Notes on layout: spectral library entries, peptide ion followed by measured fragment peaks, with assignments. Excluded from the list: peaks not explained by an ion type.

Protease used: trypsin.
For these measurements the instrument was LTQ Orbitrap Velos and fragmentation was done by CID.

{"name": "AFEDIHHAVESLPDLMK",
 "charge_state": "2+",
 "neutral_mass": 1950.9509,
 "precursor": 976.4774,
 "peak_mz": [1561.721, 1376.699, 1349.643, 1331.634, 1239.641, 1218.544, 1149.529, 1102.585, 1031.544, 1020.494, 932.472, 921.416, 903.432, 894.422, 867.425, 850.383, 837.909, 803.428, 802.908, 781.364, 745.395, 716.408, 713.324, 688.854, 685.329, 603.316, 391.237],
 "height": [26.4, 32.7, 47.6, 52.2, 70.8, 9.1, 41.3, 63.2, 41.7, 34.2, 36.2, 38.4, 39.1, 12.6, 14.8, 45.5, 34.8, 51.9, 21.9, 23.3, 42.2, 15.3, 51.6, 25.0, 11.4, 100.0, 20.1],
 "assignment": ["b14", "y12", "b12", "b12-H2O", "y11", "b11-H2O", "b10", "y10", "y9", "b9", "y8", "b8", "b16²⁺", "b16-H2O²⁺", "y15²⁺", "b7", "b15²⁺", "y7", "y14²⁺", "b14²⁺", "y13²⁺", "y6", "b6", "y12²⁺", "a6", "y5", "y3"]}
Assignment confidence: 99%

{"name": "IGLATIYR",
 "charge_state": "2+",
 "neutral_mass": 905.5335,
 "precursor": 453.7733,
 "peak_mz": [793.456, 775.447, 736.434, 718.423, 714.416, 623.350, 605.339, 552.313, 551.355, 444.768, 438.270, 434.238, 388.226, 368.721, 359.716, 355.233, 338.182, 327.238, 284.196, 242.149, 175.119, 173.092, 171.112, 155.081, 143.118],
 "height": [38.5, 11.9, 49.7, 15.2, 3.3, 89.9, 16.2, 100.0, 10.0, 45.3, 19.1, 3.4, 6.3, 24.1, 44.4, 52.1, 30.0, 24.5, 36.9, 9.8, 11.8, 15.6, 18.2, 6.2, 3.6],
 "assignment": ["y7", "y7-H2O", "y6", "y6-H2O", "b7-H2O", "y5", "y5-H2O", "y4", "b6-H2O", "precursor-H2O²⁺", "b5-H2O", "y3-NH3", "y7-H2O²⁺", "y6²⁺", "y6-H2O²⁺", "b4", "y2", "a4", "b3", "int(GLA)", "y1", "int(AT)", "b2", "int(AT-H2O)", "a2"]}
Assignment confidence: 99%

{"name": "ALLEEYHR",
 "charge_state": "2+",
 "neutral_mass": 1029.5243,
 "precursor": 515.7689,
 "peak_mz": [856.417, 846.408, 733.324, 719.358, 715.314, 691.368, 604.282, 556.296, 506.763, 480.253, 475.240, 427.254, 423.707, 414.703, 399.258, 372.174, 358.160, 312.177, 298.212, 243.133, 215.138, 185.128, 175.118, 157.133],
 "height": [11.7, 34.9, 46.5, 3.9, 2.0, 1.0, 26.9, 4.3, 15.2, 18.6, 18.5, 6.3, 100.0, 2.3, 2.7, 2.0, 3.2, 11.9, 9.6, 5.5, 1.3, 8.7, 8.3, 10.2],
 "assignment": ["b7", "y6", "y5", "b6", "y5-H2O", "a6", "y4", "b5", "precursor-H2O²⁺", "y7²⁺", "y3", "b4", "y6²⁺", "y6-H2O²⁺", "a4", "int(LEE)", "y5-H2O²⁺", "y2", "b3", "int(LE)", "int(LE-CO)", "b2", "y1", "a2"]}
Assignment confidence: 99%

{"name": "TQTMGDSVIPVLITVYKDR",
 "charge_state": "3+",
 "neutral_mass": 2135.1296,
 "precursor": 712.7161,
 "peak_mz": [1203.714, 972.506, 954.019, 945.012, 903.494, 837.974, 820.352, 809.464, 781.414, 751.950, 658.900, 636.347, 634.256, 616.244, 602.358, 581.306, 462.201, 444.191, 331.161, 313.151, 230.113, 213.087],
 "height": [1.5, 1.9, 100.0, 17.6, 45.4, 34.7, 1.1, 5.2, 1.0, 9.1, 5.7, 2.3, 1.4, 1.1, 6.4, 1.7, 1.8, 4.5, 4.6, 3.7, 7.9, 1.4],
 "assignment": ["y10", "b18-H2O²⁺", "y17²⁺", "y17-H2O²⁺", "y16²⁺", "y15²⁺", "b8", "y14²⁺", "y6", "y13²⁺", "y11²⁺", "y17³⁺", "b6", "b6-H2O", "y10²⁺", "y4", "b4", "b4-H2O", "b3", "b3-H2O", "b2", "b2-NH3"]}
Assignment confidence: 99%

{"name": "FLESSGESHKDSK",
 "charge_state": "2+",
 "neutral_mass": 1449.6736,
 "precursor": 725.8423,
 "peak_mz": [1304.578, 1217.542, 1199.535, 1190.532, 1172.514, 1102.514, 1061.484, 1043.474, 887.421, 869.406, 830.398, 750.328, 701.357, 683.343, 652.793, 652.309, 643.788, 643.306, 614.325, 609.273, 595.767, 586.762, 531.248, 522.240, 459.258, 390.202, 349.171, 261.159, 234.144, 233.164],
 "height": [12.4, 100.0, 22.8, 27.8, 13.2, 39.0, 51.2, 14.4, 39.2, 10.8, 8.8, 7.8, 42.1, 15.3, 55.7, 17.2, 16.0, 6.4, 16.5, 14.2, 70.5, 56.3, 30.3, 11.8, 12.9, 14.9, 23.9, 17.0, 33.9, 25.9],
 "assignment": ["b12", "b11", "b11-H2O", "y11", "y11-H2O", "b10", "y10", "y10-H2O", "y8", "y8-H2O", "y7", "b7", "y6", "y6-H2O", "b12²⁺", "y12²⁺", "b12-H2O²⁺", "y12-H2O²⁺", "y5", "b11²⁺", "y11²⁺", "y11-H2O²⁺", "y10²⁺", "y10-H2O²⁺", "y4-H2O", "b3", "y3", "b2", "y2", "a2"]}
Assignment confidence: 99%